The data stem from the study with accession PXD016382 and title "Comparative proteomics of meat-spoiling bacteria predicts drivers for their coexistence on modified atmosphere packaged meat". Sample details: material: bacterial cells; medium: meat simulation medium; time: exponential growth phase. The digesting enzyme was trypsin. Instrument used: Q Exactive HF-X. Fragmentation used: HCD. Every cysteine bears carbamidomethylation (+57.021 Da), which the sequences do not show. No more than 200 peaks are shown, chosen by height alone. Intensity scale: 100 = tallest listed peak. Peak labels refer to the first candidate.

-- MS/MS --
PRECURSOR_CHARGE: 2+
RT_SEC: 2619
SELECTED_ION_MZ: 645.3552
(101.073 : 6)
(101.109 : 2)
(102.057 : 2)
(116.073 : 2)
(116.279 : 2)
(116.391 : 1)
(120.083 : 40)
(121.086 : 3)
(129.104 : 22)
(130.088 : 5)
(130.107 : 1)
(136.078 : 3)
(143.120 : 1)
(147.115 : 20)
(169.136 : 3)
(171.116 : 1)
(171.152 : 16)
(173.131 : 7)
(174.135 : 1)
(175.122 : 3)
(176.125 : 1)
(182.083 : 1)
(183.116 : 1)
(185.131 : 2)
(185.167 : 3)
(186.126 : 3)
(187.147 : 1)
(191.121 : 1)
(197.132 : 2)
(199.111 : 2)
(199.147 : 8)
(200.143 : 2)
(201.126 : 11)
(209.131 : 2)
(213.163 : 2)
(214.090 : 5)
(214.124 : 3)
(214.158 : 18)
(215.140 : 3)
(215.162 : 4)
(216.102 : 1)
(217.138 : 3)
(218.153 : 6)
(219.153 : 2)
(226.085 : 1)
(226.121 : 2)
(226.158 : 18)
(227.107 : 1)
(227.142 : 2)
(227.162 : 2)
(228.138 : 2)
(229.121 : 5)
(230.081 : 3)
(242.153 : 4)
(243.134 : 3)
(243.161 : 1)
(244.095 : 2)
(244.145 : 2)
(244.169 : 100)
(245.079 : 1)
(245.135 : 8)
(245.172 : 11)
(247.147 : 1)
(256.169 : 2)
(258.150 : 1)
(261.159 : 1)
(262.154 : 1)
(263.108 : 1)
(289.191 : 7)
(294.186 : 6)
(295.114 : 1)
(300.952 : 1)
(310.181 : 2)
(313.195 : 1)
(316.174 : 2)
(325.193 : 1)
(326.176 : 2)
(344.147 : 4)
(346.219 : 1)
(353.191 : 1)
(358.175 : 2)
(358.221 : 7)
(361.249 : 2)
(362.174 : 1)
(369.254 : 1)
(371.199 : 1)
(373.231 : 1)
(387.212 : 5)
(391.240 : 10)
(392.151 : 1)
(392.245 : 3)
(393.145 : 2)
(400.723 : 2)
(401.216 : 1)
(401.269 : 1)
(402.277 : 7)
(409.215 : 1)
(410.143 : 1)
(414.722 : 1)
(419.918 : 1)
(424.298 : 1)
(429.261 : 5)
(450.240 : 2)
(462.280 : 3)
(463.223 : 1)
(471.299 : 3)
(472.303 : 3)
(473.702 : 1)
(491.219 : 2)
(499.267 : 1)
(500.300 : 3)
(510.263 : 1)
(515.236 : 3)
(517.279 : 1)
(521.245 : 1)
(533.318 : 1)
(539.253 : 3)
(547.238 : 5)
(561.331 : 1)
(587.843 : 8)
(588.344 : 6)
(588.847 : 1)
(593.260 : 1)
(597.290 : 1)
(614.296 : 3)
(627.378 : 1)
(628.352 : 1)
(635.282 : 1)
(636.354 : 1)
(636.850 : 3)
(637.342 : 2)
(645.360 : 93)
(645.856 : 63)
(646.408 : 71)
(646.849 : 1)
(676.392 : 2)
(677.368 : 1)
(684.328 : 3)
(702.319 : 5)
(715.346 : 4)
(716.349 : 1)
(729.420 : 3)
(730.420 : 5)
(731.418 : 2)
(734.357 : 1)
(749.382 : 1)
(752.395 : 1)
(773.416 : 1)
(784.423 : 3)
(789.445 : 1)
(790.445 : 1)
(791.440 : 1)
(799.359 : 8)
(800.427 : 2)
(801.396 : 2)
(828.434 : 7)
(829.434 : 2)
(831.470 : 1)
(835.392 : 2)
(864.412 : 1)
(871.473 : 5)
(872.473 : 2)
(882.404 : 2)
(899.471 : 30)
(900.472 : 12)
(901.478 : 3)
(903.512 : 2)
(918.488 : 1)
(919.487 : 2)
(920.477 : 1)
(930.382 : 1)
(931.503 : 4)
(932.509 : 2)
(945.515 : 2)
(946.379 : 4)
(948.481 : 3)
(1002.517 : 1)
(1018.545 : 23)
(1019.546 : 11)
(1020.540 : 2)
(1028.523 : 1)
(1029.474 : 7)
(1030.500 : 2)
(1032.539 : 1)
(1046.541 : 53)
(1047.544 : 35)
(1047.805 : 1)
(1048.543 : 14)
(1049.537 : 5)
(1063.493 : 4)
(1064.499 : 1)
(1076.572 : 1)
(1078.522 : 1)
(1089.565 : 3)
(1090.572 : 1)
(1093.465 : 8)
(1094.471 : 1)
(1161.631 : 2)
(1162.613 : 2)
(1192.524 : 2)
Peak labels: y1 +K 147.115 | y2 +P 244.169 | y3 +F 391.240 | y4 +A 462.280 | y7 +DTI 791.440 | y10++ +NIR 587.843 | b2 +DN 230.081 | b4 +IR 499.267 | b5 +D 614.296 | b6 +T 715.346 | b6++ 358.175 | b7 +I 828.434 | b7++ 414.722 | b8 +A 899.471 | b8++ 450.240 | b9 +F 1046.541 | y1-H2O 129.104 | y1-NH3 130.088 | y2-H2O 226.158 | y2-NH3 227.142 | y3-H2O 373.231 | b9-H2O 1028.523 | a8 871.473 | a9 1018.545 | parent-H2O++ 636.354 | parent++ 645.360 | int. IA 185.131 | int. TI-CO 187.147 | int. TI-H2O 197.132 | int. NI-CO 200.143 | int. TI 215.140 | int. NI 228.138 | imm K 101.109 | imm F 120.083 | imm F isotope 121.086 | y1-H2O isotope 130.107 | y2-H2O isotope 227.162 | y2 isotope 245.172 | y3 isotope 392.245 | y10++ isotope 588.344 | y10++ 2nd isotope 588.847 | parent++ isotope 645.856 | b6 isotope 716.349 | b7 isotope 829.434 | a8 isotope 872.473 | b8 isotope 900.472 | b8 2nd isotope 901.478 | a9 isotope 1019.546 | b9 isotope 1047.544 | b9 2nd isotope 1048.543
Likeliest peptide: DNIRDTIAFPK (confidence 99%)
PTMs: none
Calculated monoisotopic mass: 1288.6776 Da
Share of listed intensity explained: 58%
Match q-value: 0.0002
Source protein: Aspartate--tRNA ligase (aspS, A0A1D2K775)
Residues the ladder does not order: I3-R4
Looks chimeric with: VVFM[Oxidation]DSSTDFK/2 at m/z 646.31, with b2 199.147 | y2 294.186 | b3 346.219 | y3 409.215 | y4 510.263 | y6 684.328 | y7 799.359 | y9 1093.465